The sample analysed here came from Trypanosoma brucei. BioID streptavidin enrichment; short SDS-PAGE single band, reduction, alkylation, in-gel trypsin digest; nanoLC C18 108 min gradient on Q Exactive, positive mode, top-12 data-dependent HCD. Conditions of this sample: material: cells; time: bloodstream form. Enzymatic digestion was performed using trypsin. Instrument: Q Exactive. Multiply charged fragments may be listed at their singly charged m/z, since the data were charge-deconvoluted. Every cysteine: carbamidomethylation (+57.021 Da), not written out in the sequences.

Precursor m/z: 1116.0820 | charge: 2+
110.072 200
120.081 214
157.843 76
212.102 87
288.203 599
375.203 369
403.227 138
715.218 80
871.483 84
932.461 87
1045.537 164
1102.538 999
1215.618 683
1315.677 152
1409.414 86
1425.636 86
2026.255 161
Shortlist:
  LFNVTDVQVIGDEVALDDIR	fairly confident
Modifications: none; Chemical formula: C98H159N25O34; Precursor mass error: +0.6 ppm; Explained intensity: 70%; Bonds covered: 5 of 19; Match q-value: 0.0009; Protein: SET domain-containing protein (Tb09.211.1620, Q38DZ4); Protein's organism: Trypanosoma brucei
Peak labels:
120.081: imm. F
288.203: y2
375.203: b3
403.227: y3
1102.538: y10
1215.618: y11